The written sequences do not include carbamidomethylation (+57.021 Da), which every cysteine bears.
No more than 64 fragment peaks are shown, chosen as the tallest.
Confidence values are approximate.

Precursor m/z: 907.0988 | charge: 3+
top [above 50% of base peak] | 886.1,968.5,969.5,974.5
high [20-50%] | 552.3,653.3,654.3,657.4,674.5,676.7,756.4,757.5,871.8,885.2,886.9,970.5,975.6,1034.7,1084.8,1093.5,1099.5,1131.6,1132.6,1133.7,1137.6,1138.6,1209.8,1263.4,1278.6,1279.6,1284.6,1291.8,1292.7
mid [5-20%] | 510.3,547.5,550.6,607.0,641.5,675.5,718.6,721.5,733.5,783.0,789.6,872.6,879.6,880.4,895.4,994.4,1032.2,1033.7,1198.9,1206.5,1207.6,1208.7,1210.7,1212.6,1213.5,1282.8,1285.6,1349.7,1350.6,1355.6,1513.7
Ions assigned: no assignments
Sequence: not identified
Neutral mass: 2718.275 Da

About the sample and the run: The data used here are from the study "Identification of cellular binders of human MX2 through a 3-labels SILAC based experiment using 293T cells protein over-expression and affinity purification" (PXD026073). Material from Homo sapiens was analysed. SILAC-labelled 293T cells transfected with tagged constructs; streptavidin affinity purification; pooled samples on SDS-PAGE, in-gel trypsin digestion; nanoLC C18 reversed phase, Orbitrap Velos Pro, data-dependent Top20 CID. Conditions of this sample: strain: 293T; material: cell lysate; extract: streptavidin affinity purification. enzyme=trypsin. The measurements were made on LTQ Orbitrap Velos. Expect fragment mass errors of up to 0.5 m/z.